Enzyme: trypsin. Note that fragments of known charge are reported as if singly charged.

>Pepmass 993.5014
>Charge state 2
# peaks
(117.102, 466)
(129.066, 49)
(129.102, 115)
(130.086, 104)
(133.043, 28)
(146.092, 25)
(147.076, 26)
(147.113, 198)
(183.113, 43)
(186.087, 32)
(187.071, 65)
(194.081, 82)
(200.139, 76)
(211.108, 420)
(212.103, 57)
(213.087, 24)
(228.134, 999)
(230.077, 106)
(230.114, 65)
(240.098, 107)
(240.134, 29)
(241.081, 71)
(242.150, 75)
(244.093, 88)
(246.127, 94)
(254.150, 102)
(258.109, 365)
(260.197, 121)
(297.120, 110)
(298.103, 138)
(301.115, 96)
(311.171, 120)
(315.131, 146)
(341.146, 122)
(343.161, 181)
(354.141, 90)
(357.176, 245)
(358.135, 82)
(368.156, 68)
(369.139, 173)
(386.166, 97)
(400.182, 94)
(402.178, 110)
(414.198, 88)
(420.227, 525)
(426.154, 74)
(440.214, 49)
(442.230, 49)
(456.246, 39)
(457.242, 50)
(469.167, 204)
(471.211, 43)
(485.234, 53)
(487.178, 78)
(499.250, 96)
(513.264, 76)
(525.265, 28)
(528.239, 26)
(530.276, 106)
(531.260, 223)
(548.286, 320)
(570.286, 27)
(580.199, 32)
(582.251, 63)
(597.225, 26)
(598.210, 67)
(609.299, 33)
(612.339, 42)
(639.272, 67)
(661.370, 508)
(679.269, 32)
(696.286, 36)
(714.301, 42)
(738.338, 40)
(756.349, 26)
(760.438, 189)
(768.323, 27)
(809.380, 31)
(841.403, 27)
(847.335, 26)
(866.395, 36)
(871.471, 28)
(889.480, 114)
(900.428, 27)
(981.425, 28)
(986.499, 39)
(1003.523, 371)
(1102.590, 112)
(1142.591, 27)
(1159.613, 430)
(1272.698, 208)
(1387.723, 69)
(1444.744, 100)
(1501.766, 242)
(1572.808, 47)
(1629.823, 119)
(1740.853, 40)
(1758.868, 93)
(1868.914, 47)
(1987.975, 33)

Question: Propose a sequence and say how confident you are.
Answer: {"VQEGAGGDLGVNEVLQC[+57.0215]IK": "99%"}

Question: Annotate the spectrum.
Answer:
129.07 GA internal
129.10 y1-H2O
130.09 y1-NH3
133.04 imm. C(cam)
147.11 y1
186.09 GAG internal
187.07 EG internal
200.14 a2
211.11 b2-NH3
228.13 b2
230.08 GGD internal
230.11 QE-CO internal
240.10 QE-H2O internal
242.15 LQ internal
244.09 NE internal
258.11 QE internal
260.20 y2
297.12 QEG-H2O internal
301.12 AGGD internal
315.13 QEG internal
343.16 VNE internal
357.18 b3
386.17 QEGA internal
400.18 GVNE internal
402.18 LQC[+57.0215] internal
414.20 b4
420.23 y3
442.23 VNEV internal
456.25 NEVL internal
457.24 a5
485.23 b5
530.28 y4-H2O
531.26 y4-NH3
548.29 y4
582.25 b7-NH3
661.37 y5
714.30 b8
760.44 y6
809.38 b9-H2O
866.40 b10-H2O
871.47 y7-H2O
889.48 y7
986.50 y8-NH3
1003.52 y8
1102.59 y9
1142.59 y10-NH3
1159.61 y10
1272.70 y11
1387.72 y12
1444.74 y13
1501.77 y14
1572.81 y15
1629.82 y16
1740.85 y17-H2O
1758.87 y17
1868.91 y18-H2O